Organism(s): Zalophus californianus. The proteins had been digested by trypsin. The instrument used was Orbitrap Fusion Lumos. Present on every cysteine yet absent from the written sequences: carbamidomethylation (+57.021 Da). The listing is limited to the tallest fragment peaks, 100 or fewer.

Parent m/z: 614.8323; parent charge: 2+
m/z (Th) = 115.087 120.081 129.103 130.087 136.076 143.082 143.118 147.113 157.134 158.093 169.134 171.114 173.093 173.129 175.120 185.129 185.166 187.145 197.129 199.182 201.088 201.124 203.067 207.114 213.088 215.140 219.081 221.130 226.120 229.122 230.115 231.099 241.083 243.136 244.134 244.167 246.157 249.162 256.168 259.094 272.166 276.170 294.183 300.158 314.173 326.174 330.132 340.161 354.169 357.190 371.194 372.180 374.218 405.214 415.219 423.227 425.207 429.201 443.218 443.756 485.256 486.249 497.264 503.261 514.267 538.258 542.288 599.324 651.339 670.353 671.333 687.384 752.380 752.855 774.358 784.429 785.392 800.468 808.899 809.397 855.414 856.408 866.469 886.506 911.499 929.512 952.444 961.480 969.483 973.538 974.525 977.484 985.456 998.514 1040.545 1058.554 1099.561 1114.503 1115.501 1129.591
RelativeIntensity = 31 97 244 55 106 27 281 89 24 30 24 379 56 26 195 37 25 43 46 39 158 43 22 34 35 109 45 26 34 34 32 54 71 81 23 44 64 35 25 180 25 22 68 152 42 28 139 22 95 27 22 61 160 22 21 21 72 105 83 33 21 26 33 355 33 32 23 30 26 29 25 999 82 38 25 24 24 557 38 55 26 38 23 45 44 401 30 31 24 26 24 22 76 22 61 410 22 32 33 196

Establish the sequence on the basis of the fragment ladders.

The precursor has m/z 614.8323 and charge 2+, which gives a neutral mass of 1227.650 Da.

Reading the y ions from the C-terminus, with water plus a proton (19.018) as the start:
y1 175.120: +156.102 = R
y2 246.157: +71.037 = A
y3 374.218: +128.061 = Q
y4 503.261: +129.043 = E
y6 687.384: +184.123 = a gap that may be A + L/I (this step gives no order)
y7 800.468: +113.084 = L/I
y8 929.512: +129.044 = E
y9 1058.554: +129.042 = E
y10 1129.591: +71.037 = A
Gap between the last y ion and the whole peptide (MH+): 99.07 = V

b series from the N-terminal end, starting value H+ (1.007):
b2 171.114: +170.107 = a gap that may be A + V, or G + L/I (this step gives no order)
b3 300.158: +129.044 = E
b4 429.201: +129.043 = E
b5 542.288: +113.087 = L/I

What the steps support is VAEEL[184.123]EQAR; they leave the rest open. Read L as L or I.

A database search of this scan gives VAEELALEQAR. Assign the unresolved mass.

- AL: calculated 184.121, observed 184.123
Calculated mass 1227.646 Da; observed 1227.650 Da.

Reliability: 99%
Peaks accounted for: y1 (175.120), y2 (246.157), y3 (374.218), y4 (503.261), y6 (687.384), y7 (800.468), y8 (929.512), y9 (1058.554), y10 (1129.591), b2 (171.114), b3 (300.158), b4 (429.201), b5 (542.288), y1-17 (158.093), y3-17 (357.190), y5-17 (599.324), y6-17 (670.353), y8-18 (911.499), y9-18 (1040.545), a2 (143.118), internal LA-28 (157.134), internal AE-28 (173.093), internal LA (185.129), internal AE (201.088), internal EL-28 (215.140), internal EE-28 (231.099), internal EE-18 (241.083), internal EL (243.136), internal EE (259.094), internal ELA (314.173), internal AEE (330.132), internal EEL-18 (354.169), internal LEQ (371.194), internal EEL (372.180), internal AEEL (443.218)